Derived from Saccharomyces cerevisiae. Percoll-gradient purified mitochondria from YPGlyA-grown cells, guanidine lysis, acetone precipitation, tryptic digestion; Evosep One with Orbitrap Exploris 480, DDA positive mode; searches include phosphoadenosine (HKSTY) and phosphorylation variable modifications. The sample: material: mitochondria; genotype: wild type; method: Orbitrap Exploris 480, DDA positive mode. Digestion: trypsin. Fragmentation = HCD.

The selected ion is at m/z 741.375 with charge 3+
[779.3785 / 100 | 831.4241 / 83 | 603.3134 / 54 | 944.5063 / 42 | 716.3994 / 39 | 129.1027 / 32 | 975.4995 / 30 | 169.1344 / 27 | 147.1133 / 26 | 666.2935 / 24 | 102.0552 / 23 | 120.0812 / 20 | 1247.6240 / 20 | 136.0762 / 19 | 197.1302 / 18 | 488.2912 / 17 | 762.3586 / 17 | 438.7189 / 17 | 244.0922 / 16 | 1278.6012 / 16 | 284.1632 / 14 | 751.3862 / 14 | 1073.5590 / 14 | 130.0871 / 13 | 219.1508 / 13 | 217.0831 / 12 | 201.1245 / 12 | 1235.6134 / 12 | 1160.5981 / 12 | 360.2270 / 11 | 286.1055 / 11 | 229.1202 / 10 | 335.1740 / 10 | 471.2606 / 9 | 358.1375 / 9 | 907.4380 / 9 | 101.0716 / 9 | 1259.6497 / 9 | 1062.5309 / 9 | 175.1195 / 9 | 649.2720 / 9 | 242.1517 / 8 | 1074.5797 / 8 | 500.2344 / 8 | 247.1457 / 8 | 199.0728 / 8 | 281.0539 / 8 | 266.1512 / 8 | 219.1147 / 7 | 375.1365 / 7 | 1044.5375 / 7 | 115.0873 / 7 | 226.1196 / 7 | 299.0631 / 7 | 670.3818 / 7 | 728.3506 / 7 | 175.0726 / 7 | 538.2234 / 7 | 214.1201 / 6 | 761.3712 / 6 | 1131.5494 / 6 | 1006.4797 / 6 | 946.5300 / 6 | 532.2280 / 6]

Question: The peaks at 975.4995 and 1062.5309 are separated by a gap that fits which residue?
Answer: Gap of 87.0314 observed, consistent with residue mass 87.0320 for serine (S).

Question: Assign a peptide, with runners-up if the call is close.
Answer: KYMDQLPVSSELDIDQNVK (99%)

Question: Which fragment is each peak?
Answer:
101.07 immonium Q
102.06 immonium E
129.10 y1-H2O
130.09 y1-NH3
136.08 immonium Y
147.11 y1
169.13 internal PV-CO
175.07 internal SS
197.13 internal PV
199.07 internal SE-H2O
201.12 internal LD-CO
214.12 internal NV
217.08 internal SE
229.12 internal LD
242.15 internal QL
244.09 internal DQ
266.15 internal PVS-H2O
284.16 internal PVS
358.14 internal DQN
360.23 y3
375.14 internal MDQ
438.72 b7++
471.26 y4-NH3
488.29 y4
500.23 internal PVSSE
603.31 y5
649.27 b5-NH3
666.29 b5
716.40 y6
751.39 a6
761.37 b6-H2O
762.36 b6-NH3
779.38 b6
831.42 y7
944.51 y8
975.50 b8
1044.54 b9-H2O
1062.53 b9
1073.56 y9
1131.55 b10-H2O
1160.60 y10
1247.62 y11
1278.60 b11

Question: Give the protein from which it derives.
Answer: Altered inheritance of mitochondria protein 41, mitochondrial (AIM41, Q12032), residues 114 to 132.

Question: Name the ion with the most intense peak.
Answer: m/z 779.3785 is b6: the first 6 residues (KYMDQL), charge 1+.

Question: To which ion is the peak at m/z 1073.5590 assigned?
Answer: The peak at m/z 1073.5590 belongs to y9, i.e. the last 9 residues (ELDIDQNVK), charge 1+.